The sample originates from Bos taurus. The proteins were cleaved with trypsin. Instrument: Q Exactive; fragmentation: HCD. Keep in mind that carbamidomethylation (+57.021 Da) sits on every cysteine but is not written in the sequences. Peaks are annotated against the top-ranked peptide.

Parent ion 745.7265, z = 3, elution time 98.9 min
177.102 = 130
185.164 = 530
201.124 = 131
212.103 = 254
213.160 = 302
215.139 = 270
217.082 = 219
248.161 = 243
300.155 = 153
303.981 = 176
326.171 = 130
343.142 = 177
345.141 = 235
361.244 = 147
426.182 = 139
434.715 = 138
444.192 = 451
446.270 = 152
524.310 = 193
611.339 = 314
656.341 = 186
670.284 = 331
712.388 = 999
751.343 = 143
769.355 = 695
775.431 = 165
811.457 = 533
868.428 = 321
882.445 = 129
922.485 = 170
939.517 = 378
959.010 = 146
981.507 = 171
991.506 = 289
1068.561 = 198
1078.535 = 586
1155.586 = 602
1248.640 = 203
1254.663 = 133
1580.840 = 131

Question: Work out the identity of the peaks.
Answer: y2 (248.16); y3 (361.24); y4 (524.31); y5 (611.34); y6 (712.39); y7 (811.46); y8 (939.52); y9 (1068.56); y10 (1155.59); y11 (1254.66); b2 (213.16); b6 (656.34); b8 (882.45); b9 (981.51); y8-17 (922.49); a2 (185.16); internal VT (201.12); internal PN (212.10); internal LT (215.14); internal SE (217.08); internal PEV (326.17); internal PNM (343.14); internal SEQ (345.14); internal PNMT (444.19); internal PNMTPE (670.28)

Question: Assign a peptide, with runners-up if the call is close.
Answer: {"LVPNMTPEVVSEQVTSYLTK": "almost certain, 99%"}

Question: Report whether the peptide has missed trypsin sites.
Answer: Missed cleavages: none.

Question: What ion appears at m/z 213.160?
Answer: mz=213.160; ion=b2; description=the first 2 residues (LV), charge 1+

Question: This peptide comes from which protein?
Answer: Cytosolic non-specific dipeptidase (CNDP2, Q3ZC84), residues 344 to 363.